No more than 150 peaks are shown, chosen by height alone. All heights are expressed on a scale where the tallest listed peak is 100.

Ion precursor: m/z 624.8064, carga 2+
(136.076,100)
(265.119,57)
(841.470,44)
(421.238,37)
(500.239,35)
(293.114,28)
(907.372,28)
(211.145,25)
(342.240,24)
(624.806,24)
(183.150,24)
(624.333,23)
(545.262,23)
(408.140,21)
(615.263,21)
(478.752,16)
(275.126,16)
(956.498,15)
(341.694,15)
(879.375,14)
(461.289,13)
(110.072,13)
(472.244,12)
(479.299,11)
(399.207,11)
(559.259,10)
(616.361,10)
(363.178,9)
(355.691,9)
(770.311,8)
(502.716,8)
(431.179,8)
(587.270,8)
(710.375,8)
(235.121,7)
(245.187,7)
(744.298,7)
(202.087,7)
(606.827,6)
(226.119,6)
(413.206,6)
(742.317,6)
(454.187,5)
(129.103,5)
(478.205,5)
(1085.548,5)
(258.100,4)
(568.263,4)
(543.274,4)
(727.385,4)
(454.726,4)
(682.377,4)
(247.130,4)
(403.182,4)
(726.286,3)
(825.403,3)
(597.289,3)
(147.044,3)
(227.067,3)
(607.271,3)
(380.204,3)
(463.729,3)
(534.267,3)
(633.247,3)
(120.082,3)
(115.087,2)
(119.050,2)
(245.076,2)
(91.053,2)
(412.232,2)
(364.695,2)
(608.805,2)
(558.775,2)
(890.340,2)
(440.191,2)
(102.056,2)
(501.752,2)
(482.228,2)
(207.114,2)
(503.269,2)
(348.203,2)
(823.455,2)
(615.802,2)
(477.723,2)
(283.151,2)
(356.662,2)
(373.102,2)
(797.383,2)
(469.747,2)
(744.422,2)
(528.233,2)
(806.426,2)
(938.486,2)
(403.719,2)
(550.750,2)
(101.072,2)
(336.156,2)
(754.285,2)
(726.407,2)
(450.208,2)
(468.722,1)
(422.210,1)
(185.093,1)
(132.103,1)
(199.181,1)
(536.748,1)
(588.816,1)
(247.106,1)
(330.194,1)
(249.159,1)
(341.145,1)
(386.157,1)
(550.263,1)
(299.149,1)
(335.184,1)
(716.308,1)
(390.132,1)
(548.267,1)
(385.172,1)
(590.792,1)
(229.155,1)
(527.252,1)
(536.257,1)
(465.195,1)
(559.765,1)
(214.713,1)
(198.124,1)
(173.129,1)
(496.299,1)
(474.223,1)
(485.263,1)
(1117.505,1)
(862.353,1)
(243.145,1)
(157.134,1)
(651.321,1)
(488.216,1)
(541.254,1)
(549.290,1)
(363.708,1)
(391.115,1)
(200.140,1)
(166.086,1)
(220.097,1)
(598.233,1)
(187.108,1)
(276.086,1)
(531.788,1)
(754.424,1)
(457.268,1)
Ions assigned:
| m/z | ion |
|---|---|
| 132.103 | y1 +L |
| 245.187 | y2 +L |
| 342.240 | y3 +P |
| 479.299 | y4 +H |
| 616.361 | y5 +H |
| 744.422 | y6 +Q |
| 841.470 | y7 +P |
| 421.238 | y7^2 |
| 956.498 | y8 +D |
| 478.752 | y8^2 |
| 1085.548 | y9 +E |
| 543.274 | y9^2 |
| 293.114 | b2 +YE |
| 408.140 | b3 +D |
| 633.247 | b5 +PQ |
| 770.311 | b6 +H |
| 907.372 | b7 +H |
| 454.187 | b7^2 |
| 502.716 | b8^2 +P |
| 1117.505 | b9 +L |
| 559.259 | b9^2 |
| 461.289 | y4-H2O |
| 727.385 | y6-NH3 |
| 938.486 | y8-H2O |
| 469.747 | y8-H2O^2 |
| 534.267 | y9-H2O^2 |
| 390.132 | b3-H2O |
| 890.340 | b7-NH3 |
| 550.750 | b9-NH3^2 |
| 265.119 | a2 |
| 742.317 | a6 |
| 879.375 | a7 |
| 615.802 | p-H2O^2 |
| 624.806 | p^2 |
| 183.150 | int PL-CO |
| 198.124 | int PQ-CO |
| 211.145 | int PL |
| 226.119 | int PQ |
| 227.067 | int ED-H2O |
| 235.121 | int HP |
| 245.076 | int ED |
| 247.130 | int HH-CO |
| 275.126 | int HH |
| 341.145 | int DPQ |
| 348.203 | int HPL |
| 363.178 | int PQH |
| 403.182 | int QHH |
| 478.205 | int DPQH |
| 485.263 | int HHPL |
| 500.239 | int PQHH |
| 597.289 | int PQHHP |
| 710.375 | int PQHHPL |
| 101.072 | imm(Q) |
| 102.056 | imm(E) |
| 110.072 | imm(H) |
| 136.076 | imm(Y) |
| 559.765 | b9^2 M+1 |
ID: YEDPQHHPLL - almost certain, 99%
PTMs: none | Elemental formula: C57H81N15O17 | Explained intensity: 70% | Cleavages seen: 9 of 9 | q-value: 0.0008 | Protein: DDB1- and CUL4-associated factor 7 (DCAF7, P61962) | Residues: 216-225 | Precursor neutral mass: 1247.598 Da

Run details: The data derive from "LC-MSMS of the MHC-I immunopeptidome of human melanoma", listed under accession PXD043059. The sample derives from Homo sapiens. Prep note: protease digestion skipped. The mass spectrometer used for acquisition was orbitrap.